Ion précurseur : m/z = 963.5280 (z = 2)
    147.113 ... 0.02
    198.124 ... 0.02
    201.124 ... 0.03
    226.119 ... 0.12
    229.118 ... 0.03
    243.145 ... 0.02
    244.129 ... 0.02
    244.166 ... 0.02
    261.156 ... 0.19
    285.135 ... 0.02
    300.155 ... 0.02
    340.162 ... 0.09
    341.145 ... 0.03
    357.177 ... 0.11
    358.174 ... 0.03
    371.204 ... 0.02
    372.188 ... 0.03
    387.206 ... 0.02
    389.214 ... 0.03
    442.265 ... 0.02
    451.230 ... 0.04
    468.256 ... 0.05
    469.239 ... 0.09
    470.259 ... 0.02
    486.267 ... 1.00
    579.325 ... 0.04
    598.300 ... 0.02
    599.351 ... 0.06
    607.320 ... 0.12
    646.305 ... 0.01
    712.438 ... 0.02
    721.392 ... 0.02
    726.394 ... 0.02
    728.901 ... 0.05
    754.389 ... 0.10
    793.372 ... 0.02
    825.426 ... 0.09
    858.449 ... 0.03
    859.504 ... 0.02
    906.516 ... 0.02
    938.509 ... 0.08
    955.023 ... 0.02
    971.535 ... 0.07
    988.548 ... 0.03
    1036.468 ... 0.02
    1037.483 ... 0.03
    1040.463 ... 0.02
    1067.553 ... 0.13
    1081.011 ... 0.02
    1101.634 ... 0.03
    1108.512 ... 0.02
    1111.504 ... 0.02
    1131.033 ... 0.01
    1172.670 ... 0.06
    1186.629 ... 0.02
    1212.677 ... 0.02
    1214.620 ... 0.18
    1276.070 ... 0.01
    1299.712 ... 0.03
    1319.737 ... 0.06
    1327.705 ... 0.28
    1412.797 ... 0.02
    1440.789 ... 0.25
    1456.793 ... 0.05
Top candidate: DLAGIHFALEFLIPQNK
Estimated confidence: very strong, 99%
Alternative assignments: n/a
Modifications: none
Monoisotopic mass: 1925.0411 Da
Cleavages seen: 15 of 16
Protein: Glutamate synthase [NADPH] small chain (gltD, Q0K673)
Organism: Cupriavidus necator
Precursor neutral mass: 1925.041 Da
What each peak is: 147.11: y1; 198.12: internal-PQ-CO; 201.12: a2; 226.12: internal-PQ; 229.12: b2; 243.15: y2-H2O; 244.13: y2-NH3; 261.16: y2; 285.14: internal-HF; 300.16: b3; 340.16: internal-PQN; 357.18: b4; 371.20: y3-H2O; 372.19: y3-NH3; 389.21: y3; 442.27: a5; 468.26: y4-H2O; 469.24: y4-NH3; 470.26: b5; 486.27: y4; 579.33: a6; 599.35: y5; 607.32: b6; 712.44: y6; 726.39: a7; 728.90: y12^2; 754.39: b7; 825.43: b8; 859.50: y7; 938.51: b9; 955.02: precursor-NH3^2; 988.55: y8; 1067.55: b10; 1101.63: y9; 1172.67: y10; 1186.63: a11; 1214.62: b11; 1299.71: a12; 1319.74: y11; 1327.71: b12; 1412.80: a13; 1440.79: b13; 1456.79: y12

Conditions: The sample material stems from Cupriavidus necator H16. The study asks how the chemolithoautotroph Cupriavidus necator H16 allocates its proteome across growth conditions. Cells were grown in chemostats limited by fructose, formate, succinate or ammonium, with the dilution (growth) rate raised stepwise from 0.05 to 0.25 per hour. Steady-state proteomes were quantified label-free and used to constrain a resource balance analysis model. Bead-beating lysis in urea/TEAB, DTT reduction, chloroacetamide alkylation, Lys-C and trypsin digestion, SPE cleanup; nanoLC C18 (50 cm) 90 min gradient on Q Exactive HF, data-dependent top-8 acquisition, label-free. The sample: strain: H16 (DSM 428); genome: GCA_000009285.2; material: whole cells; setting: chemostat steady state; medium: minimal medium, ammonium limitation (fructose carbon source); dilution rate: 0.25 per hour. The proteins were cleaved with trypsin. Instrument = Q Exactive HF; fragmentation = HCD.